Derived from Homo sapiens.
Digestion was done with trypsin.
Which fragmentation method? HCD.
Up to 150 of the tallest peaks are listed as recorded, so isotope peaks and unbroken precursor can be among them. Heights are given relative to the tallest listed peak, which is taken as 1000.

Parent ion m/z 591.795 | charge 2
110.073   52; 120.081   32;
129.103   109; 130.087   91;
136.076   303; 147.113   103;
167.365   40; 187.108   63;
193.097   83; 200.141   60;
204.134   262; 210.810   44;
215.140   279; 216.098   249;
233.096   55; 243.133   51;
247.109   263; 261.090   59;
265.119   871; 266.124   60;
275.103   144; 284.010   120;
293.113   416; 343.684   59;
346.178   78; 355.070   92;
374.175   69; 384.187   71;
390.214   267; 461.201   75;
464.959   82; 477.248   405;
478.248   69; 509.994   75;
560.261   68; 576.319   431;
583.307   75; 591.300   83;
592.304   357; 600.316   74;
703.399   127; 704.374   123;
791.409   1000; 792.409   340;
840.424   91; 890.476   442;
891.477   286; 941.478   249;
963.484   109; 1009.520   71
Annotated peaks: 147.113 = y1 +K; 204.134 = y2 +G; 390.214 = y3 +W; 477.248 = y4 +S; 576.319 = y5 +V; 704.374 = y6 +Q; 791.409 = y7 +S; 890.476 = y8 +V; 293.113 = b2 +EY; 129.103 = y1-18; 130.087 = y1-17; 187.108 = y2-17; 343.684 = y6-18^2; 275.103 = b2-18; 374.175 = b3-18; 461.201 = b4-18; 265.119 = a2; 216.098 = int. SQ; 136.076 = immonium Y; 266.124 = a2 13C; 478.248 = y4 13C; 792.409 = y7 13C; 891.477 = y8 13C
Top candidate: EYVSQVSWGK
Certainty: confident, 99%
PTMs: none; Theoretical neutral mass: 1181.5717 Da; Species: Homo sapiens; Order taken from the database: E1-Y2